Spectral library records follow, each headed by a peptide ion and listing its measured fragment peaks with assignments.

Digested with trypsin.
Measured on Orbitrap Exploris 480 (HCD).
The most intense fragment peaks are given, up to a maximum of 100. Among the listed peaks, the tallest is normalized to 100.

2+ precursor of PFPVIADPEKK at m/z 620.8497
<peaks>
#1 120.081 Th, 10 <imm. F>
#2 129.102 Th, 16 <y1-H2O>
#3 130.086 Th, 3 <y1-NH3>
#4 136.076 Th, 3
#5 147.113 Th, 9 <y1>
#6 157.133 Th, 1 <internal IA-CO>
#7 169.134 Th, 41 <internal PV-CO>
#8 171.113 Th, 1
#9 175.119 Th, 4
#10 185.129 Th, 1 <internal IA>
#11 185.164 Th, 2 <internal VI-CO>
#12 197.128 Th, 35 <internal PV>
#13 199.108 Th, 2 <internal PE-CO>
#14 199.180 Th, 18
#15 212.102 Th, 2
#16 213.159 Th, 1 <internal VI>
#17 217.133 Th, 96 <a2>
#18 227.102 Th, 6 <internal PE>
#19 227.175 Th, 11
#20 228.969 Th, 2
#21 240.134 Th, 2 <internal EK-H2O>
#22 244.093 Th, 1
#23 244.166 Th, 1
#24 245.076 Th, 1
#25 245.128 Th, 41 <b2>
#26 257.198 Th, 2 <y2-H2O>
#27 258.145 Th, 1 <internal EK>
#28 275.208 Th, 15 <y2>
#29 290.149 Th, 2
#30 300.156 Th, 2 <y5-NH3^2>
#31 310.212 Th, 11 <internal PVI>
#32 342.130 Th, 2 <internal DPE>
#33 342.181 Th, 4 <b3>
#34 344.198 Th, 2 <internal FPV>
#35 355.197 Th, 12 <internal PEK>
#36 373.137 Th, 1
#37 373.208 Th, 1
#38 381.250 Th, 3 <internal PVIA>
#39 383.191 Th, 1
#40 400.729 Th, 2 <y7^2>
#41 413.167 Th, 1 <internal ADPE>
#42 413.254 Th, 1 <a4>
#43 425.249 Th, 1
#44 441.253 Th, 4 <b4>
#45 442.276 Th, 4
#46 450.266 Th, 3 <y8^2>
#47 470.221 Th, 2 <internal DPEK>
#48 483.293 Th, 3 <y4-H2O>
#49 489.784 Th, 1 <y9-H2O^2>
#50 496.276 Th, 20 <internal PVIAD>
#51 498.790 Th, 55 <y9^2>
#52 501.303 Th, 66 <y4>
#53 526.254 Th, 1
#54 529.310 Th, 7
#55 544.281 Th, 2
#56 554.330 Th, 1 <b5>
#57 572.324 Th, 8 <y10^2>
#58 598.322 Th, 1 <y5-H2O>
#59 616.329 Th, 8 <y5>
#60 625.357 Th, 1
#61 637.831 Th, 2
#62 642.394 Th, 5
#63 643.343 Th, 4
#64 644.355 Th, 2
#65 654.348 Th, 1
#66 687.366 Th, 23 <y6>
#67 722.371 Th, 6
#68 740.400 Th, 3 <b7>
#69 766.877 Th, 2
#70 771.435 Th, 5
#71 778.399 Th, 1
#72 782.448 Th, 2
#73 800.451 Th, 55 <y7>
#74 811.443 Th, 1
#75 831.399 Th, 3
#76 850.461 Th, 8
#77 868.473 Th, 4
#78 869.455 Th, 1
#79 881.928 Th, 6
#80 882.417 Th, 3
#81 886.465 Th, 3
#82 899.520 Th, 19 <y8>
#83 915.429 Th, 1
#84 940.479 Th, 1
#85 943.484 Th, 12
#86 978.566 Th, 3 <y9-H2O>
#87 996.572 Th, 100 <y9>
#88 998.540 Th, 2
#89 1014.520 Th, 25
#90 1028.503 Th, 1
#91 1127.596 Th, 2
#92 1142.550 Th, 1
#93 1143.639 Th, 4 <y10>
</peaks>
Match probability: 0.99